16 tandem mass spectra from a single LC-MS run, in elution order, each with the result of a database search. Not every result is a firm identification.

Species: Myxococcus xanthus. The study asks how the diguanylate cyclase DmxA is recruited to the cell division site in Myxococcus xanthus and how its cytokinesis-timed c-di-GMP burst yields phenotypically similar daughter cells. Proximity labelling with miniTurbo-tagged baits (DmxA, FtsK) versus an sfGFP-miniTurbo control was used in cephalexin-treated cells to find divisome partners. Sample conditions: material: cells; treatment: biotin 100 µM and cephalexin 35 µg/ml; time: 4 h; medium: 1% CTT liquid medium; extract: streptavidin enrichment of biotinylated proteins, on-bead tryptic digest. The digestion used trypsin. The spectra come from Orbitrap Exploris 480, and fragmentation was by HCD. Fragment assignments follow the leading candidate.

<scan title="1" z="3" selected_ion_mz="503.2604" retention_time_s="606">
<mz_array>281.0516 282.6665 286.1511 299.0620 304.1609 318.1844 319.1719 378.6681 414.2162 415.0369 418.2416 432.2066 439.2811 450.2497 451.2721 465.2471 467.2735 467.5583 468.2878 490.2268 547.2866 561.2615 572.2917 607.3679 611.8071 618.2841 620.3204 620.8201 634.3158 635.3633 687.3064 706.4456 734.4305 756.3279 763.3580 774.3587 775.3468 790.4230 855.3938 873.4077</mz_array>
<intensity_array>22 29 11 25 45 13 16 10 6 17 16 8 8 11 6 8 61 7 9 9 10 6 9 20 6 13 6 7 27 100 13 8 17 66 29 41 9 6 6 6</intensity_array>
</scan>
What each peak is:
304.1609: y2 +ER
490.2268: y4 +AD
561.2615: y5 +A
618.2841: y6 +G
687.3064: y7 +S[-18.0106]
873.4077: y9 +VS
467.2735: b5
282.6665: b6^2 +P
635.3633: b7 +A
318.1844: b7^2
734.4305: b8 +V
286.1511: y2-H2O
756.3279: y8-H2O
378.6681: y8-H2O^2
855.3938: y9-H2O
450.2497: b5-NH3
465.2471: b11-H2O^2
439.2811: a5
607.3679: a7
Candidate: ARPAAPAVSS[-18.0106]GAADER
Posterior probability: 85%
Runners-up: ARPAAPAVS[-18.0106]SGAADER 5%
Localization is not certain.

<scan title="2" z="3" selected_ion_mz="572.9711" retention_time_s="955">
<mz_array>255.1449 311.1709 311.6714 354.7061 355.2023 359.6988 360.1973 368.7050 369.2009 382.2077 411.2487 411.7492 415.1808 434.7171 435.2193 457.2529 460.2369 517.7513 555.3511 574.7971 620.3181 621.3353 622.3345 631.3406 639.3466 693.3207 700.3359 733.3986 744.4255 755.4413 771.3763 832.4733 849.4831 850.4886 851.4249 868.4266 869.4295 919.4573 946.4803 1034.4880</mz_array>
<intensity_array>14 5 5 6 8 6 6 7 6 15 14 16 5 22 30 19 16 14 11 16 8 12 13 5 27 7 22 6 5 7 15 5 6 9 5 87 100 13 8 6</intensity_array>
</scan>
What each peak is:
457.2529: y5
700.3359: y8 +GAD
771.3763: y9 +A
868.4266: y10 +P
434.7171: y10^2
355.2023: b3 +EKP
639.3466: b6 +GIN
368.7050: b7^2 +P
849.4831: b8 +L
621.3353: b6-H2O
311.1709: b6-H2O^2
359.6988: b7-H2O^2
382.2077: internal PGIN
Candidate: EKPGINPLPAGADGRPAG
Posterior probability: 90%

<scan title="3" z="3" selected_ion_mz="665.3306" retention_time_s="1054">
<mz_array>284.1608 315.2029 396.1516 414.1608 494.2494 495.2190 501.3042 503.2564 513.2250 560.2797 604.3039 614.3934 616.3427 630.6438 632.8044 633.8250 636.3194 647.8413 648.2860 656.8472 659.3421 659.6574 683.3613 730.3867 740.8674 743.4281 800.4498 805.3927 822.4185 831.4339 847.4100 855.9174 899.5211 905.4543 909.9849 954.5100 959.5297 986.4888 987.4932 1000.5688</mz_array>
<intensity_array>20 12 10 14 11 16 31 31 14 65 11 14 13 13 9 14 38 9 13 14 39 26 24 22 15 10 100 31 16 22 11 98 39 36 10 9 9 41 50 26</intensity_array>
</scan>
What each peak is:
503.2564: y4
616.3427: y5 +I
730.3867: y6 +N
831.4339: y7 +T
959.5297: y8 +K
633.8250: y11^2 +GLD[+21.9819]
683.3613: y12^2 +V
740.8674: y13^2 +D
805.3927: y14^2 +E
855.9174: y15^2 +T
905.4543: y16^2 +V
636.3194: y17^3 +P
284.1608: b3 +SPV
632.8044: b12^2
847.4100: y15-NH3^2
659.6574: precursor-NH3^3
Candidate: SPVTEDVGLDKTNIQAER with a sodium ion in place of a proton (+21.982 Da); the site is not settled
Posterior probability: 90%

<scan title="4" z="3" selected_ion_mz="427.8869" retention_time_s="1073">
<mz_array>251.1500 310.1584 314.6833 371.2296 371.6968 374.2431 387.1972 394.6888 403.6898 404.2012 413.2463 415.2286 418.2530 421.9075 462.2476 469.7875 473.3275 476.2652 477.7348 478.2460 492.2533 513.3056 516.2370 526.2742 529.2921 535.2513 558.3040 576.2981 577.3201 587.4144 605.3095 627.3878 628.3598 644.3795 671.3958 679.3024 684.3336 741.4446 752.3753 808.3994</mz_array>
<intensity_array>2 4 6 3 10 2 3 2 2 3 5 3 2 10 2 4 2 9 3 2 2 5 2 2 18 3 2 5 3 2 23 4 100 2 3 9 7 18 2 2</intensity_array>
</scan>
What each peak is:
387.1972: y3 +PDR
516.2370: y4 +E
679.3024: y5 +Y
404.2012: y6^2 +K
477.7348: y7^2 +F
535.2513: y8^2 +D
Candidate: LVDFKYEPDR
Posterior probability: 90%

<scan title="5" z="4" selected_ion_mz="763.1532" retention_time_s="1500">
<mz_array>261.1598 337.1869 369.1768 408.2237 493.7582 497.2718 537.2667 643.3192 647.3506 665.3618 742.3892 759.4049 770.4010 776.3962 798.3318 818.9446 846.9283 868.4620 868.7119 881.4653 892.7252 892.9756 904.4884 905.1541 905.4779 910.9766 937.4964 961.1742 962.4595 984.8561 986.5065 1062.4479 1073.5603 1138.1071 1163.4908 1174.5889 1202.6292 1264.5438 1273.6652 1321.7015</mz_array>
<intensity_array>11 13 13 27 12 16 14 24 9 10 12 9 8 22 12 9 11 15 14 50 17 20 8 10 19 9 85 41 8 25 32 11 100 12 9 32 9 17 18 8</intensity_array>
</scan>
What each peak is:
643.3192: y5
742.3892: y6 +V
986.5065: y8 +PF
493.7582: y8^2
537.2667: y9^2 +S
1174.5889: y10 +T
1273.6652: y11 +V
846.9283: y15^2
910.9766: y16^2 +K
1321.7015: y24^2
881.4653: y24^3
905.1541: y25^3 +A
937.4964: y26^3 +P
961.1742: y27^3 +A
984.8561: y28^3 +A
337.1869: b4
408.2237: b5 +A
647.3506: b8 +PAA
776.3962: b9 +E
904.4884: b10 +K
369.1768: internal PAAE
497.2718: internal PAAEK
Candidate: PAAPAPAAEKPVEKPGHQVTSPFVGTFYR
Posterior probability: 99%

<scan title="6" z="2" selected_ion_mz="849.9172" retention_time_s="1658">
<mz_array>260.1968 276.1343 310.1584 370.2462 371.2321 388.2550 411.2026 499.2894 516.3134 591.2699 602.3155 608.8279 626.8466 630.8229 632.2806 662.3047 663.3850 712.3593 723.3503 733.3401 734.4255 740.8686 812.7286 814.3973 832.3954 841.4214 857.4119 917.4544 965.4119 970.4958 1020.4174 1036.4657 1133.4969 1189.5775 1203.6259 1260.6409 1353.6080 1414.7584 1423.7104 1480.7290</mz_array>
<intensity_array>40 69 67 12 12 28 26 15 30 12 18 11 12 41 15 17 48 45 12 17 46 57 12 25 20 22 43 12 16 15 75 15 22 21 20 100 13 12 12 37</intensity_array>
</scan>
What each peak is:
260.1968: y2 +IK
388.2550: y3 +Q
516.3134: y4 +Q
663.3850: y5 +F
734.4255: y6 +A
1203.6259: y8 +K[+226.0776]D
602.3155: y8^2
1260.6409: y9 +G
630.8229: y9^2
1423.7104: y10 +Y
712.3593: y10^2
1480.7290: y11 +G
740.8686: y11^2
814.3973: y12^2 +F
276.1343: b3 +AFG
965.4119: b7
1036.4657: b8 +A
370.2462: y3-H2O
371.2321: y3-NH3
499.2894: y4-NH3
832.3954: b6-H2O
841.4214: precursor-NH3^2
Candidate: AFGYGK[+226.0776]DAFQQIK
Posterior probability: 85%

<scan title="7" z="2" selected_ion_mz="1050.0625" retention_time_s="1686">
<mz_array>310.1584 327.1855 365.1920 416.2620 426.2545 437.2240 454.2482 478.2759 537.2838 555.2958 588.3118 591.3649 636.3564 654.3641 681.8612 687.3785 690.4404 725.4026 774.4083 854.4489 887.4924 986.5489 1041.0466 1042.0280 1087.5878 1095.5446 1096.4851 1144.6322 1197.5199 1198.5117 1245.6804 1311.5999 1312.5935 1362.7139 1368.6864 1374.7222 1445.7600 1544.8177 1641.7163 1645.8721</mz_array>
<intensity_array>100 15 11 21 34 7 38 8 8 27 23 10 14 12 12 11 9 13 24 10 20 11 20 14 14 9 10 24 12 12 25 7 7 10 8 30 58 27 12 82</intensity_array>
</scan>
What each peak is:
416.2620: y4
588.3118: y6 +GD
687.3785: y7 +V
774.4083: y8 +S
887.4924: y9 +L
1144.6322: y12 +GTV
1245.6804: y13 +T
1374.7222: y14 +E
1445.7600: y15 +A
1544.8177: y16 +V
1645.8721: y17 +T
454.2482: b2 +K[+226.0776]V
555.2958: b3 +T
654.3641: b4 +V
725.4026: b5 +A
854.4489: b6 +E
437.2240: b2-NH3
537.2838: b3-H2O
636.3564: b4-H2O
1095.5446: b9-H2O
327.1855: a1
426.2545: a2
Candidate: K[+226.0776]VTVAETGTVLSVGDGIAR
Posterior probability: 90%

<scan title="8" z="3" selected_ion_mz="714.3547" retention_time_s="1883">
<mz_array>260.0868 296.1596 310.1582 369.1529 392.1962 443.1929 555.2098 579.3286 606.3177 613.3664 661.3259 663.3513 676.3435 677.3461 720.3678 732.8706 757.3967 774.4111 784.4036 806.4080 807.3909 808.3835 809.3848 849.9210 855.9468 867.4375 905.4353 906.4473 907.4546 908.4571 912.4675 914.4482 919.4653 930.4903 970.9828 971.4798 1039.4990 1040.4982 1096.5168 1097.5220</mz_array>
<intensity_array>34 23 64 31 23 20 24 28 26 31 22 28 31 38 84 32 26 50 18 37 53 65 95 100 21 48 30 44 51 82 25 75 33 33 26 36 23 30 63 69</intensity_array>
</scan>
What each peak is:
392.1962: y3 +NMK
606.3177: y5 +TI
663.3513: y6 +G
720.3678: y7 +G
867.4375: y8 +F
732.8706: y11^2 +KDK[+226.0776]
806.4080: y12^2 +F
849.9210: y13^2 +S
914.4482: y14^2 +E
970.9828: y15^2 +L
905.4353: y14-H2O^2
296.1596: b3-H2O
971.4798: y15^2+i
Candidate: EALESFKDK[+226.0776]FGGTINMK
Posterior probability: 45%
Runners-up: EALESFK[+226.0776]DKFGGTINMK 45%
Localization is not certain.

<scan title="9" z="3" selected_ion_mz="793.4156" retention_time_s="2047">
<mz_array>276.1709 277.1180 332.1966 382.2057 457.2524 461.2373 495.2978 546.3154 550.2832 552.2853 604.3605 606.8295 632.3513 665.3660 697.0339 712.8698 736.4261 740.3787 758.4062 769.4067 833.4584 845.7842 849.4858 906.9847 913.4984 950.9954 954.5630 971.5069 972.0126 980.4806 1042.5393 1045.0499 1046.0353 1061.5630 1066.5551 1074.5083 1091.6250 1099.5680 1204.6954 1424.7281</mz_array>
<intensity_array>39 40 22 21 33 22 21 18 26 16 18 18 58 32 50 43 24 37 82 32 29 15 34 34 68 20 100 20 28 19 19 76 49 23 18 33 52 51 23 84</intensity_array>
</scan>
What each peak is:
332.1966: b3 +AIF
461.2373: b4 +E
849.4858: b7 +FKL
1061.5630: b9 +PD
950.9954: y17-NH3^2
Candidate: AIFEFKLPDLGEGVM[+57.0215]EGELVK
Posterior probability: 15%
Runners-up: AIFEFKLPDLGEGVMEGE[+57.0215]LVK 5%; AIFEFKLPDLGEGVME[+57.0215]GELVK 5%; AIFEFKLPDLGE[+57.0215]GVMEGELVK 5%
Localization is not certain.

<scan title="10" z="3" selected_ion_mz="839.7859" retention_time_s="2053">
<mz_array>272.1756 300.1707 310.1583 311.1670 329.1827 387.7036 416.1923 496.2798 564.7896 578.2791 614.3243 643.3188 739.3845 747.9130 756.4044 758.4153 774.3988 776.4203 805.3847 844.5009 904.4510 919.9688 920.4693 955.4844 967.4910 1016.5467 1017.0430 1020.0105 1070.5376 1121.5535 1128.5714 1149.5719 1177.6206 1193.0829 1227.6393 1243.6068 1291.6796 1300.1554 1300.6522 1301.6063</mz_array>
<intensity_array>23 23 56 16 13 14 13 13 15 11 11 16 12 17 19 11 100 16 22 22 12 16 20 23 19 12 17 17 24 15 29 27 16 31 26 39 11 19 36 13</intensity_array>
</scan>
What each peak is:
578.2791: y6
774.3988: y8 +PV
387.7036: y8^2
1128.5714: y9 +K[+226.0776]
564.7896: y9^2
1227.6393: y10 +V
614.3243: y10^2
1017.0430: y17^2
967.4910: b8
1177.6206: b10 +PL
Candidate: LNKEFTSFPLIVK[+226.0776]PVAEGSSK
Posterior probability: 40%

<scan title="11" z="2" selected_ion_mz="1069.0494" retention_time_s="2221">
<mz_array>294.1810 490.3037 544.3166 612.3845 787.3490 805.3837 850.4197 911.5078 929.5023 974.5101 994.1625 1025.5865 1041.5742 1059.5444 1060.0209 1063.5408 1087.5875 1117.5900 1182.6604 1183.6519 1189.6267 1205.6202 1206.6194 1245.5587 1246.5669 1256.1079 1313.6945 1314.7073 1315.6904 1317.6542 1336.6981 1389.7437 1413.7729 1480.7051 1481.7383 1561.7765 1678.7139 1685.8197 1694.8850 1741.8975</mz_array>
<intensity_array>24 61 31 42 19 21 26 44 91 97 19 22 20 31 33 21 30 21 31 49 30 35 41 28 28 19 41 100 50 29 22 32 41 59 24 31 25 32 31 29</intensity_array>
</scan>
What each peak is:
294.1810: y2 +FK
490.3037: y4 +PV
929.5023: y9
1317.6542: y12 +EC[+57.0215]V
1480.7051: y13 +Y
544.3166: b5
911.5078: y9-H2O
Candidate: PLSVFLYEC[+57.0215]VPGEGVPVFK
Posterior probability: 70%

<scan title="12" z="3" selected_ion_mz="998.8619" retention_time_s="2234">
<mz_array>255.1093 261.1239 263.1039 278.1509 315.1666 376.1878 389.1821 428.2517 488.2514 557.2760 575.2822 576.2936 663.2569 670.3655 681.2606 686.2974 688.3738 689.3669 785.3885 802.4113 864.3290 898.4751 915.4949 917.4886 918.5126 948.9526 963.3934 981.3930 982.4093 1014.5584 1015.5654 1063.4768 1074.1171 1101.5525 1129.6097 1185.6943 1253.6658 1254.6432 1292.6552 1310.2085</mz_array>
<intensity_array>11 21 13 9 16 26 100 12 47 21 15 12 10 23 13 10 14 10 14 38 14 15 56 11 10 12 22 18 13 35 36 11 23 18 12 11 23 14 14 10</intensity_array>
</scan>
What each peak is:
1185.6943: y11
1074.1171: y20^2
1253.6658: y23^2 +DDE
1310.2085: y24^2 +I
263.1039: b2 +FD
376.1878: b3 +L
Candidate: FDLIDDEPTLPLHTTTPAETAVFPIIK
Posterior probability: 60%

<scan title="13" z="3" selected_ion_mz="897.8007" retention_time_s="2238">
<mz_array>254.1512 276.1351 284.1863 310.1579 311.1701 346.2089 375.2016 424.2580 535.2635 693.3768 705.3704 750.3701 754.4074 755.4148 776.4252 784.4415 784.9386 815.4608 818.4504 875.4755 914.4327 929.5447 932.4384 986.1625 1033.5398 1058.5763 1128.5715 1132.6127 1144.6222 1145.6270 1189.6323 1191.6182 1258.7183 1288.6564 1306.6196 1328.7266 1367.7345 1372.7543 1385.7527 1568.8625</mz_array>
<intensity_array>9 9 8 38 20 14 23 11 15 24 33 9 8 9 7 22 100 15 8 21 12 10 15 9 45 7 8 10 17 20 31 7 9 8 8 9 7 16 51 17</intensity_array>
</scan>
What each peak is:
535.2635: y4
705.3704: y6 +GL
818.4504: y7 +L
875.4755: y8 +G
1033.5398: y10 +GT
1132.6127: y11 +V
1189.6323: y12 +G
1385.7527: y14 +PV
693.3768: y14^2
375.2016: b3 +VFQ
750.3701: b6 +PMF
1306.6196: b9 +TTK[+226.0776]
1367.7345: y14-H2O
254.1512: internal PVG
932.4384: internal PMFTTK[+226.0776]
Candidate: VFQPMFTTK[+226.0776]PVGVGTGLGLSIC[+57.0215]R
Posterior probability: 40%

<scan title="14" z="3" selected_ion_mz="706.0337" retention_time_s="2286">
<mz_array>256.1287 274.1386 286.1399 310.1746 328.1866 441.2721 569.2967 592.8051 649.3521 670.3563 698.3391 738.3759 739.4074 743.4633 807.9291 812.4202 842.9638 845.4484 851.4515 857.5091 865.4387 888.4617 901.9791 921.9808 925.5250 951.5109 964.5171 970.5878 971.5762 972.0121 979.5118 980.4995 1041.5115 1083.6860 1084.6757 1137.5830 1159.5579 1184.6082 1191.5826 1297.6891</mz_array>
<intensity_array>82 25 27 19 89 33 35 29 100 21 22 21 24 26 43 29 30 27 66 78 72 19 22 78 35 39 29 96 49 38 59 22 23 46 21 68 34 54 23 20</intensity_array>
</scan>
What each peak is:
310.1746: y2 +YK
649.3521: y5 +PEL
812.4202: y6 +Y
1137.5830: y9 +PDL
569.2967: y9^2
865.4387: y14^2
921.9808: y15^2 +L
274.1386: b3 +SSV
738.3759: b7
851.4515: b8 +L
979.5118: b9 +Q
1191.5826: b11 +PD
256.1287: b3-H2O
951.5109: a9
Candidate: SSVLDTILQPDLYPELYK with a sodium ion in place of a proton (+21.982 Da) (unlocalised)
Posterior probability: 90%

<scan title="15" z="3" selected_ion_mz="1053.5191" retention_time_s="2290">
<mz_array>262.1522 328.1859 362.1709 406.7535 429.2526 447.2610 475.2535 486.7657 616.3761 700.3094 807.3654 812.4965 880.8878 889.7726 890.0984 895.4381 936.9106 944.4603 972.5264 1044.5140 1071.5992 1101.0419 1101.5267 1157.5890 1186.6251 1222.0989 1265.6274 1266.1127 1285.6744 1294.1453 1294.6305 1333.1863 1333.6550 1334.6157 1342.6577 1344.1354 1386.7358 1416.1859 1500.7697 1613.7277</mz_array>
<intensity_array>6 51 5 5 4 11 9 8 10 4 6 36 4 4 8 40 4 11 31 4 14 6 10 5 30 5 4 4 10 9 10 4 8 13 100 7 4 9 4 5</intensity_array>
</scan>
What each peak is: no ion series assigned
Candidate: no reliable match

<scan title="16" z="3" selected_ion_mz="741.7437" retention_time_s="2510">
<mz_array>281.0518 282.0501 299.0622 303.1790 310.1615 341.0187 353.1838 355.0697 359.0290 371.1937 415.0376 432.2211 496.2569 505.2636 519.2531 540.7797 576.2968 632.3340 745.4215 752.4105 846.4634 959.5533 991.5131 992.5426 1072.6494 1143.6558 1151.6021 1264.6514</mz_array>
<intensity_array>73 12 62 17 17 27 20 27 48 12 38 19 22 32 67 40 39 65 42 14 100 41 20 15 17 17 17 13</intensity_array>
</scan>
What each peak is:
303.1790: y2 +QR
432.2211: y3 +E
519.2531: y4 +S
632.3340: y5 +L
745.4215: y6 +L
846.4634: y7 +T
959.5533: y8 +L
1072.6494: y9 +L
1143.6558: y10 +A
371.1937: b3 +EQL
505.2636: b7^2
540.7797: b8^2 +A
1151.6021: b9 +A
576.2968: b9^2
1264.6514: b10 +L
353.1838: b3-H2O
991.5131: b7-H2O
496.2569: b7-H2O^2
Candidate: EQLVANK[+226.0776]AALLTLLSEQR
Posterior probability: 90%